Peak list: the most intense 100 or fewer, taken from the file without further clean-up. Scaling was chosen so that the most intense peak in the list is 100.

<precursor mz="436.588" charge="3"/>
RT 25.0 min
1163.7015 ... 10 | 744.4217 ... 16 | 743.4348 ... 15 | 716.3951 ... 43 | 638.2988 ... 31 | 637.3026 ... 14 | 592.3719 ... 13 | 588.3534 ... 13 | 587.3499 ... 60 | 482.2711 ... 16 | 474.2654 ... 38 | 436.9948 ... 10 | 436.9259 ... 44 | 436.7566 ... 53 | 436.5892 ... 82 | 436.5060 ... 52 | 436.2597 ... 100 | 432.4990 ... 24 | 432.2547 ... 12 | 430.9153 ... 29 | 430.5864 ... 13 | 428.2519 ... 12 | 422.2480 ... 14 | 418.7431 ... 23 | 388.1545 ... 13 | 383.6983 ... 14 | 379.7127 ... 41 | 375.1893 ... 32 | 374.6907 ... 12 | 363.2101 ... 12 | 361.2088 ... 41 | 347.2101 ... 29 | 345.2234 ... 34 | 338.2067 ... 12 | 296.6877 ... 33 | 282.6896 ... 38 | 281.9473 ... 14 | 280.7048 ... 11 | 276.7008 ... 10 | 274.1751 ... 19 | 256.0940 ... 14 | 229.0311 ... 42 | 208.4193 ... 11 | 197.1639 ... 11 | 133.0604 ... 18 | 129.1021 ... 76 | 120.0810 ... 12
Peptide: KRLGHELELRG (0.90)
PTMs: none
Elemental formula: C56H98N20O16
Monoisotopic mass: 1306.7470 Da
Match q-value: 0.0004
Protein: Spectrin beta chain, non-erythrocytic 2 (SPTBN2, O15020)
Location: 1571-1581
Order not fixed by the main ion series: K1-H5, L9-G11
What each peak is:
y3 345.2234
y4 474.2654
y5 587.3499
y6 716.3951
b5 592.3719
b5(2+) 296.6877
b6(2+) 361.2088
b8(2+) 482.2711
parent-H2O(3+) 430.5864
parent-NH3(3+) 430.9153
parent(3+) 436.5892
parent(3+) isotope 436.9259
y5 isotope 588.3534

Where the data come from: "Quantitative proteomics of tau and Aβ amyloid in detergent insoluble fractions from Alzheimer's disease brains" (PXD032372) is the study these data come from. The sample is from Homo sapiens. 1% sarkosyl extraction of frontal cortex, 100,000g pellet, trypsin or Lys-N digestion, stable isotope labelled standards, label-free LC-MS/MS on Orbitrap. Sample details: material: frontal cortex; clinical group: Alzheimer's disease. Proteins were cut into peptides with Lys-N. Mass spectrometer Orbitrap Eclipse, fragmentation HCD.